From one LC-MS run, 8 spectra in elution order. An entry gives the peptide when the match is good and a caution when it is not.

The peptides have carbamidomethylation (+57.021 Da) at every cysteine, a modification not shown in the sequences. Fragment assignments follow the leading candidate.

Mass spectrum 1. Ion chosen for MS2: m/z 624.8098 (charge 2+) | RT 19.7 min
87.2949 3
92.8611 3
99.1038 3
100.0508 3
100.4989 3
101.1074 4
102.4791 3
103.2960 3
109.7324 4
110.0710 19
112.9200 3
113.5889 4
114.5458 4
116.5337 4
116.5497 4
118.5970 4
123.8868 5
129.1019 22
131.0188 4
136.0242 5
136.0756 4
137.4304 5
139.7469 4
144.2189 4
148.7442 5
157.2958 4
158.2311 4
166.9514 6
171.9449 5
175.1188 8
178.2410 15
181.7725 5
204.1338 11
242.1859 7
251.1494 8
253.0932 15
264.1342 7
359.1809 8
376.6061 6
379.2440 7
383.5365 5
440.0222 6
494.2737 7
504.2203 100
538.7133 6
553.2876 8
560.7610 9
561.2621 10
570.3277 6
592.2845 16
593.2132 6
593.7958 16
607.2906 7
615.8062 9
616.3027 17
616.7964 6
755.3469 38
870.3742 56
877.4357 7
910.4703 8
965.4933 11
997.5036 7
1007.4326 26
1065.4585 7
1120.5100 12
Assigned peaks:
175.12: y1+ +R
592.28: y5+
755.35: y6+ +Y
870.37: y7+ +D
1007.43: y8+ +H
504.22: y8++
1120.51: y9+ +L
560.76: y9++
242.19: b2+ +KL
379.24: b3+ +H
494.27: b4+ +D
359.18: y2-H2O+
101.11: a1+
615.81: prec-H2O++
251.15: int LH
253.09: int HD
110.07: H immonium
136.08: Y immonium
561.26: y9++ isotope
Top hit: KLHDYGASW(ox)R, 70%
Neutral mass: 1247.605 Da

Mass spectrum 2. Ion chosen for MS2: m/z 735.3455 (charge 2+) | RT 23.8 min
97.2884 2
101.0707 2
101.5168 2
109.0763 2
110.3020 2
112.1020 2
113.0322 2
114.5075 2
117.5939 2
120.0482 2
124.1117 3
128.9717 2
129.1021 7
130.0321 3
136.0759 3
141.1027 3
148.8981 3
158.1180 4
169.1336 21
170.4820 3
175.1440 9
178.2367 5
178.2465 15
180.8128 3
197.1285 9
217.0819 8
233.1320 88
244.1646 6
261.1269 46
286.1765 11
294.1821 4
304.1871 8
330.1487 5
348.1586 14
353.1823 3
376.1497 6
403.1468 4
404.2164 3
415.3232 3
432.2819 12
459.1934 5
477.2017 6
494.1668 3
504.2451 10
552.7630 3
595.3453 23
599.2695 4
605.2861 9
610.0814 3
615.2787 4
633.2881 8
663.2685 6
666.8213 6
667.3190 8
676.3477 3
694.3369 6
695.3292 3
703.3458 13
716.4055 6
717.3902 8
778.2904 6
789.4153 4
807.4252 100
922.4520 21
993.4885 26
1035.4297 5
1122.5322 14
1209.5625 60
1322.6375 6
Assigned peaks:
304.19: y2+ +E(me)K(me)
432.28: y3+ +K
595.35: y4+ +Y
807.43: y6+ +PD
404.22: y6++
922.45: y7+ +D
993.49: y8+ +A
1122.53: y9+ +E
1209.56: y10+ +S
605.29: y10++
1322.64: y11+ +L
261.13: b2+ +M(ox)L
348.16: b3+ +S
477.20: b4+ +E
663.27: b6+ +AD
286.18: y2-H2O+
789.42: y6-H2O+
552.76: y9-H2O++
197.13: b2-CH4SO+
330.15: b3-H2O+
459.19: b4-H2O+
599.27: b6-CH4SO+
120.05: a1+
233.13: a2+
703.35: prec-CH4SO++
217.08: int SE
376.15: int PDY
403.15: int SEAD
504.25: int PDYK
136.08: Y immonium
Top hit: M(ox)LSEADPDYKE(me)K(me), 75%; M(ox)LSEADPDYK(me)E(me)K, 15%
Neutral mass: 1468.676 Da

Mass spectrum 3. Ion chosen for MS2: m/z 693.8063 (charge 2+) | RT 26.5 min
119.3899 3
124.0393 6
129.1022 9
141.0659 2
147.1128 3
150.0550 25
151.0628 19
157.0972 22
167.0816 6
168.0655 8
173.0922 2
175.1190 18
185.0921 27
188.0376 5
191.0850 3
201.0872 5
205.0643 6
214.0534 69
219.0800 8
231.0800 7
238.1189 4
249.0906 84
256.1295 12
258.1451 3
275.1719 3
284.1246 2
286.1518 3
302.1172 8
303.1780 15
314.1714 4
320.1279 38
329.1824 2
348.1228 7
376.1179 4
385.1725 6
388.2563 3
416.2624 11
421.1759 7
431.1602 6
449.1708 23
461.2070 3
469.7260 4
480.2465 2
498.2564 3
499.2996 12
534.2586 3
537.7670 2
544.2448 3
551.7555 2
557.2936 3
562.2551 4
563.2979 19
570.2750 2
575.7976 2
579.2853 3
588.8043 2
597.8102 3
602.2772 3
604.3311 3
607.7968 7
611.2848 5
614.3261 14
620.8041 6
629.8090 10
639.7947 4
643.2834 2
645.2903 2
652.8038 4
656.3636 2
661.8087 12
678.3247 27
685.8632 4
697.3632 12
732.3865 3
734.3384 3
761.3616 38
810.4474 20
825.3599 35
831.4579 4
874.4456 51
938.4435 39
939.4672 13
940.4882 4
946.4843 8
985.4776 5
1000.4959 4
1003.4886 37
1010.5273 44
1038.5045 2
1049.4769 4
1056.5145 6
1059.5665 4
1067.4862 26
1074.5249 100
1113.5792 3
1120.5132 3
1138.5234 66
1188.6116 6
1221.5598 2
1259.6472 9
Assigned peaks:
175.12: y1+ +R
303.18: y2+ +Q
416.26: y3+ +L
825.36: y6+ +MDM(diox)
938.44: y7+ +L
469.73: y7++
1067.49: y8+ +E
1138.52: y9+ +A
643.28: y10++ +M(ox)
249.09: b2+ +TM(ox)
320.13: b3+ +A
449.17: b4+ +E
562.26: b5+ +L
286.15: y2-NH3+
1049.48: y8-H2O+
1120.51: y9-H2O+
1221.56: y10-CH4SO+
611.28: y10-CH4SO++
185.09: b2-CH4SO+
231.08: b2-H2O+
256.13: b3-CH4SO+
302.12: b3-H2O+
385.17: b4-CH4SO+
431.16: b4-H2O+
498.26: b5-CH4SO+
544.24: b5-H2O+
421.18: a4+
534.26: a5+
661.81: prec-CH4SO++
314.17: int AEL
348.12: int M(ox)AE
461.21: int M(ox)AEL
Top hit: TM(ox)AELMDM(diox)LQR, 65%; TM(ox)AELM(diox)DMLQR, 25%
Neutral mass: 1385.598 Da

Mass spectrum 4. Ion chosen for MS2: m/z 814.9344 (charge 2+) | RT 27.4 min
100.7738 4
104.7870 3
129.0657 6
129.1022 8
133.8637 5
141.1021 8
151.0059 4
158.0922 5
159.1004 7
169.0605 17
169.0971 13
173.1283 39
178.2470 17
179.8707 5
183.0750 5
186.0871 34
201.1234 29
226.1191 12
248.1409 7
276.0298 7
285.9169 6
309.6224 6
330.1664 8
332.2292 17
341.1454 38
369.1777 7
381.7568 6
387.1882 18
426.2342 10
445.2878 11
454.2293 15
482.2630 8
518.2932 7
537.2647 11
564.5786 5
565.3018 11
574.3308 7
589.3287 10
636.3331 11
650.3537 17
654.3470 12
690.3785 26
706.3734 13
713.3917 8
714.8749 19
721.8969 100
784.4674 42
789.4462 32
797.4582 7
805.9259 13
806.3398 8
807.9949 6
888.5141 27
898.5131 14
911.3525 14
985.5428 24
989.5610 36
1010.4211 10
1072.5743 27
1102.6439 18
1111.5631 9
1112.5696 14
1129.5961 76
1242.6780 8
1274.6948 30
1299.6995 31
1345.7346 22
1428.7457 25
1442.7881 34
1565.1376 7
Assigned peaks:
574.33: y4+
784.47: y6+ +PI
898.51: y7+ +N
985.54: y8+ +S
1072.57: y9+ +S
1129.60: y10+ +G
565.30: y10++
1242.68: y11+ +L
1299.70: y12+ +G
650.35: y12++
1428.75: y13+ +E
714.87: y13++
201.12: b2+ +TV
330.17: b3+ +E
387.19: b4+ +G
158.09: y1-NH3+
1112.57: y10-NH3+
369.18: b4-H2O+
482.26: b5-H2O+
173.13: a2+
805.93: prec-H2O++
Top hit: TVEGLGSSNPIE(me)NK(me)R, 80%; TVEGLGSSNPIE(me)NKR(me), 5%
Neutral mass: 1627.854 Da

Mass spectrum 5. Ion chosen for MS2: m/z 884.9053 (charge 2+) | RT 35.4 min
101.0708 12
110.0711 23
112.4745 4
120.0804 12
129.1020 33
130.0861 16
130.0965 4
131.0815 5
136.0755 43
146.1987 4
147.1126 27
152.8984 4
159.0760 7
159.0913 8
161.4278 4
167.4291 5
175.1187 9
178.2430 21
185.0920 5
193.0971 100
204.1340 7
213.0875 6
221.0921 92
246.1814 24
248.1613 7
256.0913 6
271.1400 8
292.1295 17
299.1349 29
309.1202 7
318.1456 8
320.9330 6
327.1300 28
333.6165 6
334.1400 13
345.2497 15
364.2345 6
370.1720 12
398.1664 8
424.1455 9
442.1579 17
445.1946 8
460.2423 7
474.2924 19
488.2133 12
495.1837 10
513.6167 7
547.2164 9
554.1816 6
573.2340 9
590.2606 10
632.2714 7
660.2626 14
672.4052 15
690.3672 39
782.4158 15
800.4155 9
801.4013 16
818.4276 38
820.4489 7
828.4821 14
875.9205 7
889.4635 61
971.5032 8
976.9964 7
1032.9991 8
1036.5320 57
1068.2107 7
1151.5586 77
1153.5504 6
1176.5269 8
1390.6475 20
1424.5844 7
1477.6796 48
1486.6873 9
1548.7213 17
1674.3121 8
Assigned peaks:
147.11: y1+ +K
246.18: y2+ +V
345.25: y3+ +V
474.29: y4+ +E
690.37: y6+ +SE
818.43: y7+ +Q
889.46: y8+ +A
1036.53: y9+ +F
1151.56: y10+ +D
1390.65: y13+ +N(-nh3)AA
1477.68: y14+ +S
1548.72: y15+ +A
221.09: b2+ +GY
292.13: b3+ +A
547.22: b6+ +SN(-nh3)A
129.10: y1-H2O+
130.09: y1-NH3+
800.42: y7-H2O+
801.40: y7-NH3+
193.10: a2+
131.08: int AS-CO
159.08: int AS
256.09: int ASN(-nh3)
327.13: int ASN(-nh3)A
334.14: int ADF
445.19: int SEEV
101.07: Q immonium
120.08: F immonium
136.08: Y immonium
Top hit: GYASN(-nh3)AADFAQSEEVVK, 70%
Neutral mass: 1767.796 Da

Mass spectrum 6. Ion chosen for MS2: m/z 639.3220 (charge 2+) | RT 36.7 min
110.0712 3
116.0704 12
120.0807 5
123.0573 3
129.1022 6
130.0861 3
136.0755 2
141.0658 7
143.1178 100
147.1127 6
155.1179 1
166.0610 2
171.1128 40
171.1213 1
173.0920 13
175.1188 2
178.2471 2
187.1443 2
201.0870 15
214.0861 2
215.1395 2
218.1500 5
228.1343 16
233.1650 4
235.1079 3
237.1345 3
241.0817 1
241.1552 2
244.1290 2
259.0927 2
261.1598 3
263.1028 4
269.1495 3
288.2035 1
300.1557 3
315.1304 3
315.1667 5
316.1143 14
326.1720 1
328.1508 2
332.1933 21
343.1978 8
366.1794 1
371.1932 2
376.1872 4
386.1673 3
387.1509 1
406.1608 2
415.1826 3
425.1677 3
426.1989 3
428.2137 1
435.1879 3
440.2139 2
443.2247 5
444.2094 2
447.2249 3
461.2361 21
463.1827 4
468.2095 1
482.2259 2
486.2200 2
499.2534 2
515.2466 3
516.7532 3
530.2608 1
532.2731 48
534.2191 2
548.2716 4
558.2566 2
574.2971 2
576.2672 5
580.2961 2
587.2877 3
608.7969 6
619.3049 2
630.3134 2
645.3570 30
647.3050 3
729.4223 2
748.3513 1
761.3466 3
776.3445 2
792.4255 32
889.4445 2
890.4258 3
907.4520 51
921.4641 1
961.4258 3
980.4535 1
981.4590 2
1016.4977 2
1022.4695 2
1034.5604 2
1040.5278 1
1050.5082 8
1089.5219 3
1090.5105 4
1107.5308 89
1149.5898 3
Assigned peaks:
147.11: y1+ +K
218.15: y2+ +A
332.19: y3+ +N
461.24: y4+ +E
532.27: y5+ +A
645.36: y6+ +L
792.43: y7+ +F
907.45: y8+ +D
1050.51: y9+ +E(me)
1107.53: y10+ +G
171.11: b2+ +AV
228.13: b3+ +G
371.19: b4+ +E(me)
486.22: b5+ +D
129.10: y1-H2O+
130.09: y1-NH3+
315.17: y3-NH3+
443.22: y4-H2O+
444.21: y4-NH3+
515.25: y5-NH3+
889.44: y8-H2O+
890.43: y8-NH3+
516.75: y9-H2O++
1089.52: y10-H2O+
1090.51: y10-NH3+
468.21: b5-H2O+
143.12: a2+
343.20: a4+
630.31: prec-H2O++
173.09: int GE(me)-CO
201.09: int GE(me)
233.17: int FL-CO
235.11: int DF-CO
241.08: int E(me)D-H2O
259.09: int E(me)D
261.16: int FL
263.10: int DF
300.16: int VGE(me)
315.13: int AEN
316.11: int GE(me)D
376.19: int DFL
386.17: int AENA
406.16: int E(me)DF
415.18: int VGE(me)D
428.21: int LAEN
447.22: int DFLA
463.18: int GE(me)DF
120.08: F immonium
Top hit: AVGE(me)DFLAENAK, 90%
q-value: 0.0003
Neutral mass: 1276.629 Da

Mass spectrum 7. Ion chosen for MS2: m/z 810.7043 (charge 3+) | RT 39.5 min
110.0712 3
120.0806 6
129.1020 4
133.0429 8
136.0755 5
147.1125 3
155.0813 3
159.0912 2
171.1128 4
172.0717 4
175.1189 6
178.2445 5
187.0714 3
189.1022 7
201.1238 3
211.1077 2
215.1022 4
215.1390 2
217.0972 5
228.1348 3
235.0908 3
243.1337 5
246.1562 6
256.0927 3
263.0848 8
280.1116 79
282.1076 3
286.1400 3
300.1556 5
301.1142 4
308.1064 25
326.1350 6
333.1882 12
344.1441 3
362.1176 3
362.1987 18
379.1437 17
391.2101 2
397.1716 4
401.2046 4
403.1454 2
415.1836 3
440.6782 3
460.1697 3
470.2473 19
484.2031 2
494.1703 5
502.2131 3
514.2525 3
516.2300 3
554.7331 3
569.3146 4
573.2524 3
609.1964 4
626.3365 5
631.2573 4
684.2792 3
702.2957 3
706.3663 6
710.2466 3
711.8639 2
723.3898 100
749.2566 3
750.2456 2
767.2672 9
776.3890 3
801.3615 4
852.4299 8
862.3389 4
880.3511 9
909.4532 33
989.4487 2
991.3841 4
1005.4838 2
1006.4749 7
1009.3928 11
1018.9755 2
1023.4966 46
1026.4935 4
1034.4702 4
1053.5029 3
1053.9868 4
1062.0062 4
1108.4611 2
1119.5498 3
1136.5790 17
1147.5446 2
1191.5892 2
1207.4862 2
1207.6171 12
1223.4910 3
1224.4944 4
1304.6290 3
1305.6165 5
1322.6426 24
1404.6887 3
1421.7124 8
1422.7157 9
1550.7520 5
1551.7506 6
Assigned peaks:
175.12: y1+ +R
246.16: y2+ +A
333.19: y3+ +S
470.25: y4+ +H
569.31: y5+ +V
626.34: y6+ +G
723.39: y7+ +P
362.20: y7++
852.43: y8+ +E
909.45: y9+ +G
1023.50: y10+ +N
1136.58: y11+ +L
1207.62: y12+ +A
1322.64: y13+ +D
1421.71: y14+ +V
1550.75: y15+ +E
1026.49: y20++
1062.01: y21++ +A
308.11: b2+ +CF
379.14: b3+ +A
494.17: b4+ +D
609.20: b5+ +D
710.25: b6+ +T
767.27: b7+ +G
880.35: b8+ +L
1009.39: b9+ +E
1108.46: b10+ +V
1223.49: b11+ +D
706.37: y7-NH3+
1005.48: y10-H2O+
1006.47: y10-NH3+
1119.55: y11-NH3+
1304.63: y13-H2O+
1305.62: y13-NH3+
1404.69: y14-NH3+
749.26: b7-H2O+
862.34: b8-H2O+
991.38: b9-H2O+
133.04: a1+
280.11: a2+
155.08: int PG
171.11: int GL
172.07: int NG
187.07: int AD
215.10: int VD
215.14: int LE-CO
228.13: int LN
243.13: int LE
286.14: int VDA
300.16: int GLE
301.11: int NGE
326.14: int EVD-H2O
344.14: int EVD
391.21: int PGVH
401.20: int TGLE
403.15: int ADDT
415.18: int EVDA
110.07: H immonium
120.08: F immonium
1224.49: b11+ isotope
1422.72: y14+ isotope
1551.75: y15+ isotope
Top hit: CFADDTGLEVDALNGEPGVHSAR, 99%
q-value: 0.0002
Neutral mass: 2429.091 Da

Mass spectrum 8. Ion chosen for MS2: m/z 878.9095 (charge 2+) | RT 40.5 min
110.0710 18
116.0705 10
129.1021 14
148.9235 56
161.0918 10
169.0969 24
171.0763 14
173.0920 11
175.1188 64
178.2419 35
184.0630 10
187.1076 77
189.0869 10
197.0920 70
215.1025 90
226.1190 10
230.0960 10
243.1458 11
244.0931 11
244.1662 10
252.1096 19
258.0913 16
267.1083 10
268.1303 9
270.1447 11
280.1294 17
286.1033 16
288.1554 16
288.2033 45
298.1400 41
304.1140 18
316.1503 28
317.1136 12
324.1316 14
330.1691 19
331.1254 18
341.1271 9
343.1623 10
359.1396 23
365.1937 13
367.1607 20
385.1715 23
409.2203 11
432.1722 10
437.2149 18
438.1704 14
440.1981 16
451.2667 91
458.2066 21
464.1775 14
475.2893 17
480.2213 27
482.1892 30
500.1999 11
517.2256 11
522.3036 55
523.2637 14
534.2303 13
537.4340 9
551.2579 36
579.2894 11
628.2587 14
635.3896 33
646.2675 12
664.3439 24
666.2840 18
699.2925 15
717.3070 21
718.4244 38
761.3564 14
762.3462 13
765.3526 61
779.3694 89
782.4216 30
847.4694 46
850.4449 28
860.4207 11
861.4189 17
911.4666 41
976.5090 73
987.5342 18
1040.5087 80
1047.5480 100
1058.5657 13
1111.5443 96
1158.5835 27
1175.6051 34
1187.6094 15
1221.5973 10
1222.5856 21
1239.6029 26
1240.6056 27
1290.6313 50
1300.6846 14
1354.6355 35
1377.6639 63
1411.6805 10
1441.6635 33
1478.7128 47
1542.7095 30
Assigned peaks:
175.12: y1+ +R
288.20: y2+ +I
451.27: y3+ +Y
522.30: y4+ +A
635.39: y5+ +L
782.42: y6+ +M(ox)
911.47: y7+ +E
1040.51: y8+ +E
1111.54: y9+ +A
1239.60: y10+ +Q
1354.64: y11+ +D
1441.66: y12+ +S
1542.71: y13+ +T
215.10: b2+ +(ac)-TA
316.15: b3+ +T
646.27: b6+ +SDQ
717.31: b7+ +A
718.42: y6-CH4SO+
847.47: y7-CH4SO+
976.51: y8-CH4SO+
1047.55: y9-CH4SO+
1175.61: y10-CH4SO+
1221.60: y10-H2O+
1222.59: y10-NH3+
1290.63: y11-CH4SO+
1377.66: y12-CH4SO+
1478.71: y13-CH4SO+
197.09: b2-H2O+
298.14: b3-H2O+
385.17: b4-H2O+
500.20: b5-H2O+
628.26: b6-H2O+
699.29: b7-H2O+
116.07: a1+
187.11: a2+
288.16: a3+
161.09: int TS-CO
171.08: int TS-H2O
173.09: int AT
189.09: int TS
244.09: int DQ
286.10: int TSD-H2O
304.11: int TSD
331.13: int SDQ
432.17: int TSDQ
1240.61: y10+ isotope
Top hit: (ac)-TATSDQAEEM(ox)LAYIR, 80%
Neutral mass: 1755.804 Da

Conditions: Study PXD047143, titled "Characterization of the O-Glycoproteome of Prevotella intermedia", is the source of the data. Biological source: Prevotella intermedia ATCC 25611 = DSM 20706. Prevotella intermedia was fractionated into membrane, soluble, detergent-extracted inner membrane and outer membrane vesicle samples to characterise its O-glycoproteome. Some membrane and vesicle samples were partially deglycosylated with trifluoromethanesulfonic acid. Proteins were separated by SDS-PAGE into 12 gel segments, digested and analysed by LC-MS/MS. Recorded for this sample: strain: ATCC 25611. Protein digestion was performed with trypsin. MS/MS on Orbitrap Fusion Lumos, fragmentation by HCD.